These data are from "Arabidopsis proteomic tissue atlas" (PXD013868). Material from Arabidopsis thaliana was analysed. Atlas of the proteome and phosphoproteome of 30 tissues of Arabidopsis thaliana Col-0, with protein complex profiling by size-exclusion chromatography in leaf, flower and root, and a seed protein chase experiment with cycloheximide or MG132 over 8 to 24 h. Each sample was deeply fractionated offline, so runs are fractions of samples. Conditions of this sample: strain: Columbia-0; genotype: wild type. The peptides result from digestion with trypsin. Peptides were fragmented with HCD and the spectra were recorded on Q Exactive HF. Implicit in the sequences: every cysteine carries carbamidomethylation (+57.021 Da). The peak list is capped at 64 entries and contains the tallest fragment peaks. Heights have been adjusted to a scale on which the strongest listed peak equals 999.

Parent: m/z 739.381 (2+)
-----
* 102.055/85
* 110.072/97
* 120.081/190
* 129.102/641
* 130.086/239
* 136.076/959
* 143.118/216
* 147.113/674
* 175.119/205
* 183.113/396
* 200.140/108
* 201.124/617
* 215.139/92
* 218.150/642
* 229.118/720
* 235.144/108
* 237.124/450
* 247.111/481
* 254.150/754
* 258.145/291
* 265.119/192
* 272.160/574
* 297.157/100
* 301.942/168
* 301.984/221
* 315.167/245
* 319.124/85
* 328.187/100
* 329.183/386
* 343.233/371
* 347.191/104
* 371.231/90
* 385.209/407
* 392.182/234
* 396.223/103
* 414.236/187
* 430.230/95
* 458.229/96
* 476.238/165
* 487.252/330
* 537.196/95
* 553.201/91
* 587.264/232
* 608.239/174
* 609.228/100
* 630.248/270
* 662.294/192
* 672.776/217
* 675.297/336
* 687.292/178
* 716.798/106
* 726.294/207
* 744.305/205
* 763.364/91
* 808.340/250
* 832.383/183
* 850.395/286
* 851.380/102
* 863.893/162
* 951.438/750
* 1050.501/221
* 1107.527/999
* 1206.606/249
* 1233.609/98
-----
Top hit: ISAVGVTSFEGPEGK [very strong, 99%]
Formula: C65H104N16O23; Monoisotopic mass: 1476.7460 Da; Backbone bonds with an ion: 9 of 14; Observed mass: 1476.747 Da
Peak annotations:
- 147.113: y_1+
- 430.230: y_4+
- 487.252: y_5+
- 763.364: y_7+
- 850.395: y_8+
- 951.438: y_9+
- 1107.527: y_11+
- 1206.606: y_12+
- 201.124: b_2+
- 272.160: b_3+
- 371.231: b_4+
- 129.102: y_1-H2O+
- 130.086: y_1-NH3+
- 315.167: y_3-H2O+
- 832.383: y_8-H2O+
- 183.113: b_2-H2O+
- 254.150: b_3-H2O+
- 343.233: a_4+
- 258.145: int SAV
- 102.055: Imm-E
- 120.081: Imm-F